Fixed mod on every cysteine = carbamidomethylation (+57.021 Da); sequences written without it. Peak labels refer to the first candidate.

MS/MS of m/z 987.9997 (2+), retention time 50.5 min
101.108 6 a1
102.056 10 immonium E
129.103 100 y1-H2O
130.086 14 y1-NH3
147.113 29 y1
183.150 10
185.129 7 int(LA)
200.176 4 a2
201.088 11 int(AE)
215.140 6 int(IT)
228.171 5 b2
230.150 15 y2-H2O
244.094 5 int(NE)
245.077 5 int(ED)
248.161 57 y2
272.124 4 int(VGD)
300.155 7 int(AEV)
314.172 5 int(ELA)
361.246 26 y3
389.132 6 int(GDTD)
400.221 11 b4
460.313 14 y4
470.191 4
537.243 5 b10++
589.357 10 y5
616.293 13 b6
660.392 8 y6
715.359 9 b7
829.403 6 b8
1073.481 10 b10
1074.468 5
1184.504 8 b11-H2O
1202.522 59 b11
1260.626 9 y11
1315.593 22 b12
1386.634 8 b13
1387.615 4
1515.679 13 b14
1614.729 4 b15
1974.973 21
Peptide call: KVGDTDVNEDELAEVITK - 99%
Modified residues: none | Theoretical neutral mass: 1973.9793 Da | Error: +2.8 ppm | Cleavages seen: 13 of 17 | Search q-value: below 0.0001 | Protein match: Pyruvate, phosphate dikinase (HMPREF9195_01459, A0AA87NQM2) | Neutral mass: 1973.985 Da

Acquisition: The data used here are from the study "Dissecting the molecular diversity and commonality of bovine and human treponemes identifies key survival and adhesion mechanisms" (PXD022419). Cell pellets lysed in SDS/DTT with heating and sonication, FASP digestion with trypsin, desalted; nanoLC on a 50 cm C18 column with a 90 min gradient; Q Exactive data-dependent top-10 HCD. Sample details: material: cell pellet. Enzyme used for proteolysis: trypsin. Which instrument? Q Exactive.